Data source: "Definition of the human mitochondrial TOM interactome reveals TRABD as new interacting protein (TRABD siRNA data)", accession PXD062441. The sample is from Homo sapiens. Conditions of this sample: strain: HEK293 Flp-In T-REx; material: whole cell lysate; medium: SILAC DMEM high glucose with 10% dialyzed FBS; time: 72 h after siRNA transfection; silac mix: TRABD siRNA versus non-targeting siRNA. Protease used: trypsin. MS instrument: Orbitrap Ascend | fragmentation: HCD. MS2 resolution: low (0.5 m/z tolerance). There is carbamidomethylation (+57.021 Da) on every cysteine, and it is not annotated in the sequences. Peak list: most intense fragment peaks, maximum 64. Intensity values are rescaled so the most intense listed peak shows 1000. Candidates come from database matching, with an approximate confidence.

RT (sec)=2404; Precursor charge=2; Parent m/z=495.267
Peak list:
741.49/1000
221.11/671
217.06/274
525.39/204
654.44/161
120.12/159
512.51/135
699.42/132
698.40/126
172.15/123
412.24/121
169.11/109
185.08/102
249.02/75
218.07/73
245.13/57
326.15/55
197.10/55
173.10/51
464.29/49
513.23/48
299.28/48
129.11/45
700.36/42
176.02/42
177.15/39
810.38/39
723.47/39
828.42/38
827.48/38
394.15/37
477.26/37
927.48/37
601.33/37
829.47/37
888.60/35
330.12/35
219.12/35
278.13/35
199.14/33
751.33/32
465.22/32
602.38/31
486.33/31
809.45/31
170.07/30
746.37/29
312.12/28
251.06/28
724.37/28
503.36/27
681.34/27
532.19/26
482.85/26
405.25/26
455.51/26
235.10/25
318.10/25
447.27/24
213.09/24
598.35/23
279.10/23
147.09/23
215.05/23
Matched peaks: 741.49 is y6, 221.11 is a2, 525.39 is y4, 654.44 is y5, 120.12 is F immonium, 412.24 is y3, 185.08 is y1, 249.02 is b2, 299.28 is y2, 723.47 is y6-18, 888.60 is y7, 318.10 is b3-18, 447.27 is b4-18
Sequence: TFSEILNR[Label:13C(6)15N(4)]
Confidence: 0.99
Other possibilities: none found
Modifications: a heavy SILAC label on R8; Molecular formula: C37[13C]6H70N8[15N]4O14; Bonds covered: 7 of 7; Organism: Homo sapiens; Observed mass: 988.519 Da